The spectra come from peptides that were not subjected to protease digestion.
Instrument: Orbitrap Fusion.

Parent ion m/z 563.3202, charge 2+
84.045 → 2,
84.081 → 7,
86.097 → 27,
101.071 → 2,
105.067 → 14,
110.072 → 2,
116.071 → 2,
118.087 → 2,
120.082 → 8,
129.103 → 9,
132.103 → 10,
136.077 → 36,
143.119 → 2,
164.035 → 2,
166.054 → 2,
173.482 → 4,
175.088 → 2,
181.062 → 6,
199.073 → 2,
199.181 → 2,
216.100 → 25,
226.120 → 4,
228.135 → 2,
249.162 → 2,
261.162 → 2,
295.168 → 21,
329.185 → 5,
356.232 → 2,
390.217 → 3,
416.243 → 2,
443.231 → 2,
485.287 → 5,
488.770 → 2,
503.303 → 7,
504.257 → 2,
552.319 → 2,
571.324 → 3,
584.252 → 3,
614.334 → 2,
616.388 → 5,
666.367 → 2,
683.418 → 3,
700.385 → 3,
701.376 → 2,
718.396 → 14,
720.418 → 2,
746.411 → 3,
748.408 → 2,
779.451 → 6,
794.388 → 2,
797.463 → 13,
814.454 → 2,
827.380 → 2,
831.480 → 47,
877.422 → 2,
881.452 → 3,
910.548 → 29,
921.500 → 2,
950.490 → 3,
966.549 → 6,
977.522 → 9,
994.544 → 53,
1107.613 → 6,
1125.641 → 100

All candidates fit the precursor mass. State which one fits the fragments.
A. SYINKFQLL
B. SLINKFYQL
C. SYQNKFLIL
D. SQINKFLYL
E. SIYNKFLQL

SQINKFLYL, choice D. Matched fragment ions of the b and y series: 3 for A, 2 for B, 3 for C, 13 for D and 2 for E.

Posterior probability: 0.99
Identified fragments:
* 84.045 = imm(Q-NH3)
* 84.081 = imm(K-NH3)
* 86.097 = imm(L/I)
* 101.071 = imm(Q)
* 120.082 = imm(F)
* 132.103 = y1
* 136.077 = imm(Y)
* 199.073 = b2-NH3
* 216.100 = b2
* 228.135 = internal-IN
* 261.162 = internal-FL
* 295.168 = y2
* 329.185 = b3
* 356.232 = internal-INK
* 390.217 = internal-NKF
* 416.243 = b7^2
* 443.231 = b4
* 488.770 = b8-H2O^2
* 503.303 = internal-INKF
* 552.319 = internal-KFLY
* 571.324 = b5
* 683.418 = y5
* 700.385 = b6-H2O
* 718.396 = b6
* 797.463 = y6
* 814.454 = b7-NH3
* 831.480 = b7
* 910.548 = y7
* 966.549 = a8
* 977.522 = b8-NH3
* 994.544 = b8
* 1125.641 = precursor